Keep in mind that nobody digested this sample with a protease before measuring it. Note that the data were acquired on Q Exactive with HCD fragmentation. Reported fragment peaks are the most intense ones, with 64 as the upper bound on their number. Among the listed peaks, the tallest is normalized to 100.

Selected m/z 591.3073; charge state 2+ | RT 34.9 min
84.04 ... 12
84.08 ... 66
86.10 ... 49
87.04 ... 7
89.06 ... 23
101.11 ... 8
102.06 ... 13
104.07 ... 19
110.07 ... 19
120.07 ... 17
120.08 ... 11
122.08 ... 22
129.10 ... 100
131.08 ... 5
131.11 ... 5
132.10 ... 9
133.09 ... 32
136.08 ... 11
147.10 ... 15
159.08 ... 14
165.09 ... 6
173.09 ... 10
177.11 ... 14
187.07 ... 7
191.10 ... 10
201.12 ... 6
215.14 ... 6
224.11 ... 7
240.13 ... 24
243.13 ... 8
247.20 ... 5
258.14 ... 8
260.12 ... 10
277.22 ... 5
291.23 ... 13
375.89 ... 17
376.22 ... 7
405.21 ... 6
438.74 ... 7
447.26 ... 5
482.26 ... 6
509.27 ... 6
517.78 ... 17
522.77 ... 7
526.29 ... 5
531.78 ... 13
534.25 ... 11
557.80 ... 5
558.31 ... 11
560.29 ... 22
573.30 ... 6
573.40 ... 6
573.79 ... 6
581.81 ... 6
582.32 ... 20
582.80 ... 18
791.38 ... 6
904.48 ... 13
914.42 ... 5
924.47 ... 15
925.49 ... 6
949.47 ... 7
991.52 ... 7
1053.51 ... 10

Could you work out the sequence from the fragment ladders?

The precursor appears at m/z 591.3073 with charge 2+; its neutral mass is 1180.600 Da.

The y series goes from the C-terminus, and its starting value is water plus a proton (19.018):
y1 120.07: +101.05 = T
y2 191.10: +71.03 = A
y? 924.47: +733.37 = a gap (residues unknown)
y? 1053.51: +129.04 = E
Remainder from the last y ion to MH+: 128.10 = K

b ladder, read from the N-terminal end, beginning with a proton (1.007):
b2 258.14: +257.13 = tentatively A + W, or E + K, or R + T, order unknown
b3 405.21: +147.07 = F
b4 534.25: +129.04 = E
b? 904.48: +370.23 = a gap (residues unknown)
b? 991.52: +87.04 = S
Delta mass, final b ion to full peptide (MH+ minus water): 172.08 = tentatively A + T, order unknown

That gives KEFE[370.23 Da]SAT; these steps do not settle the rest.

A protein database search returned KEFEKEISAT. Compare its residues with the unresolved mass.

- KEI: calculated 370.222, observed 370.23
Its calculated mass is 1180.598 Da, and the precursor gives 1180.600.

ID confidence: 0.99
Fragment annotation:
120.07 y1
191.10 y2
924.47 y8
1053.51 y9
258.14 b2
405.21 b3
534.25 b4
904.48 b7
991.52 b8
531.78 b9^2+
102.06 y1-H2O
173.09 y2-H2O
260.12 y3-H2O
240.13 b2-H2O
522.77 b9-H2O^2+
101.11 a1
582.80 parent-NH3^2+
84.04 Imm-E-H2O
84.08 Imm-K-NH3
86.10 Imm-L/I
120.08 Imm-F